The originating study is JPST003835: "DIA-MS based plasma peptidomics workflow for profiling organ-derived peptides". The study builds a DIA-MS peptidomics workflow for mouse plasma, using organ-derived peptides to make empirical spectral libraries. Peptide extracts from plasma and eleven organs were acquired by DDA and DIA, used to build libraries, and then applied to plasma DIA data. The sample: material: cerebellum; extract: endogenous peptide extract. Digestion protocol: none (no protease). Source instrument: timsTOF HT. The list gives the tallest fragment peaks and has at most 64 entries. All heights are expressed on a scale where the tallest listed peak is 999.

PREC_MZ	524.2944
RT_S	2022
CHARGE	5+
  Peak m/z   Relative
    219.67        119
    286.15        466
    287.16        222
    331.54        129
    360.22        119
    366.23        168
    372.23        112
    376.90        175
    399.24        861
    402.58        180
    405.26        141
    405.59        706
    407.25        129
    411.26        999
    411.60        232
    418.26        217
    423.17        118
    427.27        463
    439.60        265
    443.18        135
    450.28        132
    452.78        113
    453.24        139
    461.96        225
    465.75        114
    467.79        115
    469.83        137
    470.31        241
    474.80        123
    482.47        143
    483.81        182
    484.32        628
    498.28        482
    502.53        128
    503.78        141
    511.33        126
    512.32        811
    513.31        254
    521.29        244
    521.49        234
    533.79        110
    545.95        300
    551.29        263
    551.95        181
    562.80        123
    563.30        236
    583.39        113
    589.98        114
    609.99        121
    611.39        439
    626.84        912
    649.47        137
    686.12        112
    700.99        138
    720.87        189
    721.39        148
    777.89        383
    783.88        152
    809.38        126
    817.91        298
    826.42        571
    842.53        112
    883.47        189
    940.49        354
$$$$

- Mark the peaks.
  626.84 (y(9)^2+) | 399.24 (b(3)) | 512.32 (b(4)) | 826.42 (y(13)^2+) | 498.28 (y(7)^2+) | 286.15 (b(2)) | 427.27 (b(7)^2+) | 611.39 (b(5)) | 777.89 (y(12)^2+) | 817.91 (y(13)-17^2+) | 551.29 (y(13)^3+) | 418.26 (b(7)-18^2+) | 720.87 (y(11)^2+) | 483.81 (b(8)^2+) | 474.80 (b(8)-18^2+) | 562.80 (y(8)^2+) | 583.39 (a(5))

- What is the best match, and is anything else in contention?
  (ac)-SRLIVKNLPNGMKEERFRQLF
Estimated probability: 99%
Runners-up: -

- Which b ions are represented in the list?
  b2, b3, b4, b5, b7 and b8.

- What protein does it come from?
  Probable RNA-binding protein 19 (Rbm19, Q8R3C6), residues 2 to 22.

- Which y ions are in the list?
  y7, y8, y9, y11, y12 and y13.

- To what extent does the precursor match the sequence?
  The m/z calculates to 524.2937, so the error is +1.3 ppm.